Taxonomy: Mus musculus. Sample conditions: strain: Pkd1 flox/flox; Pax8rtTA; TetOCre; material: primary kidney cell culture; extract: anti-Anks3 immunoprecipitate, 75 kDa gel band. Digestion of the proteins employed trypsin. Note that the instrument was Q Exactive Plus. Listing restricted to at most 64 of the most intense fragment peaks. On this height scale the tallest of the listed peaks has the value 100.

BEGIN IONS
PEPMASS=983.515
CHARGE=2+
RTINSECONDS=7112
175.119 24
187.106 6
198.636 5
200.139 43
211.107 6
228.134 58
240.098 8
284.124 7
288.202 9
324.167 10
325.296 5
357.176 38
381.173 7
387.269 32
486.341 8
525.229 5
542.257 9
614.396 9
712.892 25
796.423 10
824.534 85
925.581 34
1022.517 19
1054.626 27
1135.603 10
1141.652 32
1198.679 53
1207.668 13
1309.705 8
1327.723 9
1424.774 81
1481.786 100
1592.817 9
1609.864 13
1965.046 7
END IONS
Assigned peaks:
y(1) +R	175.12
y(2) +L	288.20
y(3) +V	387.27
y(4) +V	486.34
y(5) +Q	614.40
y(7) +PI	824.53
y(8) +T	925.58
y(9) +E	1054.63
y(10) +S	1141.65
y(11) +G	1198.68
y(12) +E	1327.72
y(13) +P	1424.77
y(13)++	712.89
y(14) +G	1481.79
y(15) +Q	1609.86
b(2) +NL	228.13
b(3) +E	357.18
b(5) +QG	542.26
y(12)-H2O	1309.71
y(15)-NH3	1592.82
y(15)-H2O++	796.42
b(2)-NH3	211.11
b(5)-NH3	525.23
a(2)	200.14
int. GPE	284.12
Suggested sequence: NLEQGPEGSETPIQVVLR (prob. 0.99)
Mods: none
Molecular formula: C84H140N24O30
Share of listed intensity explained: 89%
Bond coverage: 15 of 17
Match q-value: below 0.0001
Taxon: Mus musculus
Observed mass: 1965.015 Da